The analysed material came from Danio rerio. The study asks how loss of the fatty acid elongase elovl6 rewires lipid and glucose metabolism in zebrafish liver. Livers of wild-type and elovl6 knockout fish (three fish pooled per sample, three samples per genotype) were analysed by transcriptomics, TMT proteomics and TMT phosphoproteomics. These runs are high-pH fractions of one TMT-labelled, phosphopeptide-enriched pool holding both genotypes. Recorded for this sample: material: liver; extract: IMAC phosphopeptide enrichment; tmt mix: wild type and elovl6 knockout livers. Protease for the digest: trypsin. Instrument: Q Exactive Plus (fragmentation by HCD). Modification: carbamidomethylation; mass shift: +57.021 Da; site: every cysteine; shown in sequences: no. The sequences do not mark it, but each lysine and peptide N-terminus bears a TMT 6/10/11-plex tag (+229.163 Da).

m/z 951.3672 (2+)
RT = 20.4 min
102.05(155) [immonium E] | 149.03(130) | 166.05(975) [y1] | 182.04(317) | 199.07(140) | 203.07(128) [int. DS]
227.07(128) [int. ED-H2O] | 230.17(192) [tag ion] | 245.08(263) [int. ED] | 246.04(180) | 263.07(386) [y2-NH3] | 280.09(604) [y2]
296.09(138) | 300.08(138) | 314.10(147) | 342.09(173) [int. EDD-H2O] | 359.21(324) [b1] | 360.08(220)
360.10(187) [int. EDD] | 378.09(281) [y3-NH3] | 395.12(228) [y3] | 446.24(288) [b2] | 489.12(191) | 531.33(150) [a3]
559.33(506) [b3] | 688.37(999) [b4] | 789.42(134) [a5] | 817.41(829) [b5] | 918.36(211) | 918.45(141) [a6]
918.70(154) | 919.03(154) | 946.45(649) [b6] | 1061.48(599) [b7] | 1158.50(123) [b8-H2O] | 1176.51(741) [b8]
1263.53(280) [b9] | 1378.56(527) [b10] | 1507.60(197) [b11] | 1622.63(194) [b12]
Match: ESLEEEDDSDEDNM[Oxidation]
Match confidence: firm
Molecular formula: C70[13C]4H113N16[15N]O39S; Precursor error: -0.4 ppm; Intensity explained: 83%; Backbone bonds with an ion: 13 of 13; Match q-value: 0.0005; Source protein: Proteasome subunit alpha type (psma3, Q4V918); Protein positions: 242-255; Species: Danio rerio; Stretches of unproven order: none